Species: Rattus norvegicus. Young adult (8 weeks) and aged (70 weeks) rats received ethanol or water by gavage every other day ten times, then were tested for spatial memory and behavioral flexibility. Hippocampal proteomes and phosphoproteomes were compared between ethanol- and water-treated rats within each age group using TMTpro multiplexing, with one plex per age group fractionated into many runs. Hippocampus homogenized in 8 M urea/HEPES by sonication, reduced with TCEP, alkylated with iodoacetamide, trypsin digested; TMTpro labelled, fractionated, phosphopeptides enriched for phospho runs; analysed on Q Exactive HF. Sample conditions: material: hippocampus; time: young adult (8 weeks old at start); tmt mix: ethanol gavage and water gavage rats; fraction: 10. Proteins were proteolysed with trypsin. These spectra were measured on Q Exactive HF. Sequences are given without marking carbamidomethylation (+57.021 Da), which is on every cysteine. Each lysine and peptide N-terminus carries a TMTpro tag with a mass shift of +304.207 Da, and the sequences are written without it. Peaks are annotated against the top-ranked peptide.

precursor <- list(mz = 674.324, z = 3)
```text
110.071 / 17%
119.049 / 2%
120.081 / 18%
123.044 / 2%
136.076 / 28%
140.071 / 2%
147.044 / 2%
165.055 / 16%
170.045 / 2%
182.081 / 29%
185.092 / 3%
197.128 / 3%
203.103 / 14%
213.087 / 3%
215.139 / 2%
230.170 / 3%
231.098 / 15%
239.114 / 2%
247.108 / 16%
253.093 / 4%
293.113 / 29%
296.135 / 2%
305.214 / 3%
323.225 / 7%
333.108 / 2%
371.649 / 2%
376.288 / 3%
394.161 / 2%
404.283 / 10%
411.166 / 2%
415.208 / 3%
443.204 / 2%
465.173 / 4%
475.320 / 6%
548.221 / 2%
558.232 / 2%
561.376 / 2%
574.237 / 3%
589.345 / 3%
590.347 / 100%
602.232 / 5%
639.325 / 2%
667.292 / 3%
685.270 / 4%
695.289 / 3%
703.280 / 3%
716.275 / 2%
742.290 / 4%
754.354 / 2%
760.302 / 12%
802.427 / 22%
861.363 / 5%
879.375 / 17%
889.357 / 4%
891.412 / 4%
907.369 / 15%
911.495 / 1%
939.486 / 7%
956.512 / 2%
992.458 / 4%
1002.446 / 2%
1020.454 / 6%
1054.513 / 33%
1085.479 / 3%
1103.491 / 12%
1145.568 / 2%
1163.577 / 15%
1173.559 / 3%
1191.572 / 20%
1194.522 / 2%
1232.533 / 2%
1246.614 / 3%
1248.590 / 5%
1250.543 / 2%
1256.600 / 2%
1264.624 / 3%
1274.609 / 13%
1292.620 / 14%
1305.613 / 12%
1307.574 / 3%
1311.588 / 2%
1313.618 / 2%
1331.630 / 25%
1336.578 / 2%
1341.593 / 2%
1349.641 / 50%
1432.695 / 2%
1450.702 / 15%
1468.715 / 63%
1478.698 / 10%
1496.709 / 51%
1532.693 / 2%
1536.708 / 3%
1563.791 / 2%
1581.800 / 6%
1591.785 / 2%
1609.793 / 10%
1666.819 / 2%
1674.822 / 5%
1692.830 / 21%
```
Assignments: y1 182.081 | b1 404.283 | b2 475.320 | b3 590.347 | b5 802.427 | b6 939.486 | b7 1054.513 | b8 1191.572 | b9 1292.620 | b10 1349.641 | b11 1496.709 | b12 1609.793 | y2-H2O 293.113 | y3-H2O 394.161 | b8-H2O 1173.559 | b9-H2O 1274.609 | b10-H2O 1331.630 | b11-H2O 1478.698 | b12-H2O 1591.785 | b13-H2O 1692.830 | a1 376.288 | a6 911.495 | a8 1163.577 | a9 1264.624 | a11 1468.715 | a12 1581.800 | internal DP-CO 185.092 | internal LT-H2O 197.128 | internal TE-CO 203.103 | internal DP 213.087 | internal LT 215.139 | internal TE 231.098 | internal HT 239.114 | internal DH 253.093 | internal HTG 296.135 | internal HTGF 443.204 | internal DPDH 465.173 | internal PDHDH 602.232 | internal PDHDHT 703.280 | immonium H 110.071 | immonium F 120.081 | immonium Y 136.076 | tag ion 305.214
Candidate peptides:
  VADPDHDHTGFLTEY | 99%
Mods: only the fixed ones
Peptide ends: one end was not made by the enzyme
Residues the ladder does not order: P4-D5, T13-E14